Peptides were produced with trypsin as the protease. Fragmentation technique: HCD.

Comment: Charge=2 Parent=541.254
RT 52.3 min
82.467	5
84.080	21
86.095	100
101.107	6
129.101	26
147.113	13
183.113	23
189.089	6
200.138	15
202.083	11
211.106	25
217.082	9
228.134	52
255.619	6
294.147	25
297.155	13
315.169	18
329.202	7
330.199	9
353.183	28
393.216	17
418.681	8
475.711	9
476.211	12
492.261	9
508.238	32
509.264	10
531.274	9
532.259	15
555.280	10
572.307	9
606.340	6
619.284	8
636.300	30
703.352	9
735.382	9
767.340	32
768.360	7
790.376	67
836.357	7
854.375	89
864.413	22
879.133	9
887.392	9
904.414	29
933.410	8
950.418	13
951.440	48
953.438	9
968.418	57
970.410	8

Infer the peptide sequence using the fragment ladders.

Converting the precursor at m/z 541.254 (2+) to neutral mass gives 1080.493 Da.

y ladder as read from the C-terminus, with water plus a proton (19.018) as the base:
y1 147.113: +128.095 = K
y2 294.147: +147.034 = M(+15.99)
y3 393.216: +99.069 = V
y4 508.238: +115.022 = D
y5 636.300: +128.062 = Q
y6 767.340: +131.040 = M
y7 854.375: +87.035 = S
y8 968.418: +114.043 = N
Between the last y ion and the whole peptide (MH+): 113.08 = L/I

b series, N-terminal residue first, counted from a proton (1.007):
b2 228.134: +227.127 = a mass that would fit A + R, or L/I + N, or Q + V
b3 315.169: +87.035 = S

The peptide comes out as INSMQDVM(+15.99)K, calculated mass 1080.494 Da. Telling L from I takes more than these masses.

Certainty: 99%
Annotated peaks: y1 147.113 | y2 294.147 | y3 393.216 | y4 508.238 | y5 636.300 | y6 767.340 | y7 854.375 | y8 968.418 | b2 228.134 | b3 315.169 | y1-H2O 129.101 | y5-CH4SO 572.307 | y7-CH4SO 790.376 | y7-H2O 836.357 | y7-H2O^2 418.681 | y8-CH4SO 904.414 | y8-H2O 950.418 | y8-H2O^2 475.711 | b2-NH3 211.106 | b3-H2O 297.155 | a2 200.138 | int. NS 202.083 | imm. K-NH3 84.080 | imm. L/I 86.095 | imm. K 101.107